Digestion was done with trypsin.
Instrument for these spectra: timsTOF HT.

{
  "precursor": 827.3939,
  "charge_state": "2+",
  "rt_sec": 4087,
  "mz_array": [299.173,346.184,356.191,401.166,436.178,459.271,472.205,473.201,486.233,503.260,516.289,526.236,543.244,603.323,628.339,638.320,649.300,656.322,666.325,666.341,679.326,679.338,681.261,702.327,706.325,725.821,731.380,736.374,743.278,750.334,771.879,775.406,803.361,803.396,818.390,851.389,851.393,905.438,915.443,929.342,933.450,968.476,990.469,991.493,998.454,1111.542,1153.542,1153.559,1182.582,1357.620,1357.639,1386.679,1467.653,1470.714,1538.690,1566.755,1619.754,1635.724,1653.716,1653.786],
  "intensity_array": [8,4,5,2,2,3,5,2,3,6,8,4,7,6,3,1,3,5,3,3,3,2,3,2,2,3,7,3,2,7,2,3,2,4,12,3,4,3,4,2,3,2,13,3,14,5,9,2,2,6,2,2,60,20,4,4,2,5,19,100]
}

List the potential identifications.
1. SPTDAALFTSTNWDK, probability 0.99

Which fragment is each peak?
1653.79 -> parent | 998.45 -> y8 | 818.39 -> parent-H2O^2+ | 543.24 -> b6 | 750.33 -> y6 | 1111.54 -> y9 | 472.21 -> b5 | 656.32 -> b7 | 803.40 -> b8 | 1566.76 -> y14 | 851.39 -> y7 | 991.49 -> b10 | 401.17 -> b4 | 1182.58 -> y10 | 638.32 -> b7-H2O